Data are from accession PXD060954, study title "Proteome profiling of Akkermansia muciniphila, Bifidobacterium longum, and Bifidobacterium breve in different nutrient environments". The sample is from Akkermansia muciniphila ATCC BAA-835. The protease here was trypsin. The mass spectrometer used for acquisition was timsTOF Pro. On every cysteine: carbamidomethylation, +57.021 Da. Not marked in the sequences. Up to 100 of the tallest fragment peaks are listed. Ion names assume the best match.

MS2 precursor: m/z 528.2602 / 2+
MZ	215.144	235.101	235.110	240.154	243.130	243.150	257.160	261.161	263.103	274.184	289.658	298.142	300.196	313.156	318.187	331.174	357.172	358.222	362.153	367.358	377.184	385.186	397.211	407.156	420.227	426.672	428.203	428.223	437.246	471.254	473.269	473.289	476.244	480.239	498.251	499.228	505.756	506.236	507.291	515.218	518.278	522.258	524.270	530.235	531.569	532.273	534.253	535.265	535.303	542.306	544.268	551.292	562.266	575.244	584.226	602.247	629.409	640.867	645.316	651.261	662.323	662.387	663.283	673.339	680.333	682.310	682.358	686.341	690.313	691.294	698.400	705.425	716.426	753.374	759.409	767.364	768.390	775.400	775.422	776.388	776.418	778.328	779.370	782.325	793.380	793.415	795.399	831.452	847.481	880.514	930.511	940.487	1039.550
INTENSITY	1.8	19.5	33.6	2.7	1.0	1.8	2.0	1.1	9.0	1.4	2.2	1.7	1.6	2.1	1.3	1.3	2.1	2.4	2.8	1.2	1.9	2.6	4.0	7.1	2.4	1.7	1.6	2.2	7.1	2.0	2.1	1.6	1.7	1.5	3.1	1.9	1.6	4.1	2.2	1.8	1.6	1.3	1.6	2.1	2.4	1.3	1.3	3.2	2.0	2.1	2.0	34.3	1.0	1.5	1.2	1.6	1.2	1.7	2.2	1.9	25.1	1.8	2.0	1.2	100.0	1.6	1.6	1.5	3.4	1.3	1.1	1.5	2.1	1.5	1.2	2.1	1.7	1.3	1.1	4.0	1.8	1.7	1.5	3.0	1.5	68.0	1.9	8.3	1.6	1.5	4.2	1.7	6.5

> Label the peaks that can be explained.
274.184,y2 +VR
437.246,y3 +Y
551.292,y4 +N
680.333,y5 +E
793.415,y6 +L
397.211,y6^2
940.487,y7 +F
263.103,b2 +DF
782.325,b6
257.160,y2-NH3
420.227,y3-NH3
534.253,y4-NH3
662.323,y5-H2O
775.400,y6-H2O
776.388,y6-NH3
602.247,b5-NH3
235.110,a2
243.130,internal LE
357.172,internal LEN
407.156,internal ENY

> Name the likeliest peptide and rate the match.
{"DFLENYVR": "firm"}

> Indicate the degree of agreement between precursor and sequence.
Error -2.4 ppm vs. calculated m/z 528.2615.

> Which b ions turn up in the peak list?
b2 and b6.